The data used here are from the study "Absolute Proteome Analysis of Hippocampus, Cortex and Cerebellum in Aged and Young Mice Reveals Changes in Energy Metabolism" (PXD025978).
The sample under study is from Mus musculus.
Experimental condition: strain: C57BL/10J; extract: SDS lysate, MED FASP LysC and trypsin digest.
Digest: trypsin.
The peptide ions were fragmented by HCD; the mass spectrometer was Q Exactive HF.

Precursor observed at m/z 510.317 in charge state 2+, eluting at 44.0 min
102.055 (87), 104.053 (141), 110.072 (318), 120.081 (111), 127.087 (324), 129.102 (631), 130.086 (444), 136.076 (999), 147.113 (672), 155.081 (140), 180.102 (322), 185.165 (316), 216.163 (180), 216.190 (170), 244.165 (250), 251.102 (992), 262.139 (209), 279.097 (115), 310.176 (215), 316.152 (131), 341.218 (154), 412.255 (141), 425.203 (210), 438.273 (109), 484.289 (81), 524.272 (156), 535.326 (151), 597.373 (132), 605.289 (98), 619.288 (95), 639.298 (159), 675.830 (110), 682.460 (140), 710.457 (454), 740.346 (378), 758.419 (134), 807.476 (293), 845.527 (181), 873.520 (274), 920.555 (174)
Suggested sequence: VIDRILYK
P(correct): 0.99
Intensity explained: 48%
Cleavages seen: 6 of 7
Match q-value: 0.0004
Taxon: Mus musculus
Precursor neutral mass: 1018.619 Da
Residues whose order the peaks leave open: D3-R4
Annotation: 147.113 = y1, 310.176 = y2, 807.476 = y6, 920.555 = y7, 484.289 = b4, 597.373 = b5, 710.457 = b6, 873.520 = b7, 129.102 = y1-H2O, 130.086 = y1-NH3, 185.165 = a2, 682.460 = a6, 845.527 = a7, 136.076 = Imm-Y